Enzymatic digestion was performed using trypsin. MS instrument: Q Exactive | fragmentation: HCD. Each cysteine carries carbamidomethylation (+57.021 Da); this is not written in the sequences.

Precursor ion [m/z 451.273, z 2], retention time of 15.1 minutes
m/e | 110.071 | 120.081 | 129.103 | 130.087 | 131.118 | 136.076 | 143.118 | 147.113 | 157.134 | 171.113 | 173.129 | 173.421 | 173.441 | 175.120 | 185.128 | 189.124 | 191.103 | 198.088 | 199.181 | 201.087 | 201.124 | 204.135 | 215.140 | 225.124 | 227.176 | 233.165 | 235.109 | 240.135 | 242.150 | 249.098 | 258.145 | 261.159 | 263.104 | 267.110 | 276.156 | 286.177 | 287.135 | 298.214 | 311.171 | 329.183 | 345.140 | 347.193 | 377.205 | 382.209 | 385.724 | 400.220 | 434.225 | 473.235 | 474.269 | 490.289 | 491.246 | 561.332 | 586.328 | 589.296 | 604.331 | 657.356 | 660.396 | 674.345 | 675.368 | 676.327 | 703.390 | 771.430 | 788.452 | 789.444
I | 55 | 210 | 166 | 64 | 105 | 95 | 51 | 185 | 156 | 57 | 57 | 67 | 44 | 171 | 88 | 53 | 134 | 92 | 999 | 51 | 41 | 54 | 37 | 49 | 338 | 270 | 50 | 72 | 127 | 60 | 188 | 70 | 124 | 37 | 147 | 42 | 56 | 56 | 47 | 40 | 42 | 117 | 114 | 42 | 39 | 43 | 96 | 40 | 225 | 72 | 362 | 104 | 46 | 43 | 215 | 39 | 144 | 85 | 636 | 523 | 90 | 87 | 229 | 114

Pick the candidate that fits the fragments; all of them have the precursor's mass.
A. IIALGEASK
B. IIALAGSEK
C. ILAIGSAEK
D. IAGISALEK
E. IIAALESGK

Chosen: C (ILAIGSAEK). Matching the b and y ions to the spectrum gives 8 for A, 8 for B, 10 for C, 6 for D and 7 for E.

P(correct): 0.99
Explained peaks: 147.113 -> y1 +K; 276.156 -> y2 +E; 347.193 -> y3 +A; 434.225 -> y4 +S; 491.246 -> y5 +G; 604.331 -> y6 +I; 675.368 -> y7 +A; 788.452 -> y8 +L; 227.176 -> b2 +IL; 298.214 -> b3 +A; 129.103 -> y1-H2O; 130.087 -> y1-NH3; 258.145 -> y2-H2O; 329.183 -> y3-H2O; 473.235 -> y5-H2O; 657.356 -> y7-H2O; 771.430 -> y8-NH3; 385.724 -> y8-H2O²⁺; 199.181 -> a2; 143.118 -> IG-CO internal; 157.134 -> LA-CO internal; 171.113 -> IG internal; 185.128 -> LA internal; 201.087 -> AE internal; 242.150 -> AIG internal; 345.140 -> GSAE internal